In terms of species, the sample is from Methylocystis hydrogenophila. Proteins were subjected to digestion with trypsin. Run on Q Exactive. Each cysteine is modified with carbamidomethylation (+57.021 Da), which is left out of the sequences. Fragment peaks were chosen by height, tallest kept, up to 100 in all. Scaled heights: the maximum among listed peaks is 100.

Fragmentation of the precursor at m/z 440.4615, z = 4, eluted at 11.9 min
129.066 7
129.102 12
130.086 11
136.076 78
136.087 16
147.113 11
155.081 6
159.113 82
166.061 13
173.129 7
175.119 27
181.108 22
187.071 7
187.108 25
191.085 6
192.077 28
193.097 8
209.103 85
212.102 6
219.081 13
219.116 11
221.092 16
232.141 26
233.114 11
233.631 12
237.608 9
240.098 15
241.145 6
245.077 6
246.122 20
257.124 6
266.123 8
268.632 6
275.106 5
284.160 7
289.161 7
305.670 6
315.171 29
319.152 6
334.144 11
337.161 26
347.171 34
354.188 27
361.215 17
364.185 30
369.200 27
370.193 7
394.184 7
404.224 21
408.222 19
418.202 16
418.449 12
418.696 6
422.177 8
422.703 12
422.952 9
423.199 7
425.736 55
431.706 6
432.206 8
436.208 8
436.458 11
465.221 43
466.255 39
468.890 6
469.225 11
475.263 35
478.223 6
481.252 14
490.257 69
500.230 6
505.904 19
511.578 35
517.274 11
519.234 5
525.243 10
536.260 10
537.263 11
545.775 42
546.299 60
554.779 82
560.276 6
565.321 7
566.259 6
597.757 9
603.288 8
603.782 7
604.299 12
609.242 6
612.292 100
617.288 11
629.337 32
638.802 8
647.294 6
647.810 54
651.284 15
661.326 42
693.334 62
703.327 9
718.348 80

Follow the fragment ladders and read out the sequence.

For precursor m/z 440.4615 and charge 4+: neutral mass 1757.817 Da.

We read the y series from the C-terminus, starting from water plus a proton (19.018):
y1 175.119: +156.101 = R
y2 232.141: +57.022 = G
y3 369.200: +137.059 = H
y4 466.255: +97.055 = P
y5 565.321: +99.066 = V
Difference between MH+ and the last y ion: 1193.50 = a gap (residues unknown)

b ladder from the N-terminus, baseline proton = 1.007:
b2 209.103: +208.096 = perhaps A + H (order unknown)
b3 337.161: +128.058 = Q
b4 465.221: +128.060 = Q
b5 536.260: +71.039 = A
b6 651.284: +115.024 = D

Joining the ladders at b 651.284 and y 565.321: 543.23 = a gap (residues unknown)

The steps fix (208.096 Da)QQAD(543.23 Da)VPHGR, where a mass stands for residues that they leave open.

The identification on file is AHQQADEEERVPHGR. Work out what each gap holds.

AH accounts for the 208.096 gap (calc. 208.096).
EEER accounts for the 543.23 gap (calc. 543.229).
Its calculated mass is 1757.819 Da, and the precursor gives 1757.817.

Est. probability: 0.99
Annotated peaks: 175.119 = y1 +R, 232.141 = y2 +G, 369.200 = y3 +H, 466.255 = y4 +P, 233.631 = y4^2, 565.321 = y5 +V, 361.215 = y6^2 +R, 241.145 = y6^3, 425.736 = y7^2 +E, 284.160 = y7^3, 490.257 = y8^2 +E, 554.779 = y9^2 +E, 612.292 = y10^2 +D, 647.810 = y11^2 +A, 432.206 = y11^3, 422.703 = y14^4 +HQQ, 209.103 = b2 +AH, 337.161 = b3 +Q, 465.221 = b4 +Q, 233.114 = b4^2, 536.260 = b5 +A, 268.632 = b5^2, 651.284 = b6 +D, 597.757 = b10^2, 647.294 = b11^2 +V, 481.252 = y8-18^2, 545.775 = y9-18^2, 603.288 = y10-18^2, 603.782 = y10-17^2, 638.802 = y11-18^2, 703.327 = y12-17^2, 319.152 = b3-18, 519.234 = b5-17, 181.108 = a2, 436.208 = parent-17^4, 187.071 = internal-AD, 245.077 = internal-DE, 257.124 = internal-QQ, 266.123 = internal-HQ, 394.184 = internal-HQQ, 422.952 = y14^4 isotope, 423.199 = y14^4 2nd isotope, 436.458 = parent-17^4 isotope
Probably co-isolated: YGGSVENR/2 at m/z 441.21, with 221.092 = b2, 289.161 = y2, 418.202 = y3, 517.274 = y4, 661.326 = y6, 718.348 = y7